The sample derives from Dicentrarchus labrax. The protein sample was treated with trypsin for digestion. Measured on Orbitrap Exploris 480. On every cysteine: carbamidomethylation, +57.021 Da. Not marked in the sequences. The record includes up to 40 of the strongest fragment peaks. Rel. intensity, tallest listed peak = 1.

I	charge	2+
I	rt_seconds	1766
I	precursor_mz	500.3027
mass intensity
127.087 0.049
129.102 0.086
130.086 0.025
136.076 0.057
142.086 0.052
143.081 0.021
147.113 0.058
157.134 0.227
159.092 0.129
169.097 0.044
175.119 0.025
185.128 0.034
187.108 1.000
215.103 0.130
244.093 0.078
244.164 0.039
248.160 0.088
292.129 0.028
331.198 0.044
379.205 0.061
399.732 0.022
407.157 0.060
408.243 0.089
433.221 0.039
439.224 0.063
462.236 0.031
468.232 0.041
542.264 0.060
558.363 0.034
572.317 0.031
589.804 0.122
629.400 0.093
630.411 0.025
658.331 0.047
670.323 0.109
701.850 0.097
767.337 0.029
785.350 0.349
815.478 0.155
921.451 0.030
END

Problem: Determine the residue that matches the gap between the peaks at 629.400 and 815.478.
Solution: The distance between the peaks is 186.078, which fits the residue mass of tryptophan (W), 186.079.

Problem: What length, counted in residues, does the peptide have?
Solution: It contains 9 residues.

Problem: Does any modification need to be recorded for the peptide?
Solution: Nope.

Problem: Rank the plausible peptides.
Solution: AIWAKVSPK
Est. probability: 0.99

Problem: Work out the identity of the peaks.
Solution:
* 129.10 = y1-18
* 130.09 = y1-17
* 147.11 = y1
* 157.13 = a2
* 159.09 = imm. W
* 185.13 = b2
* 244.16 = y2
* 331.20 = y3
* 399.73 = y7-17^2+
* 408.24 = y7^2+
* 558.36 = y5
* 629.40 = y6
* 815.48 = y7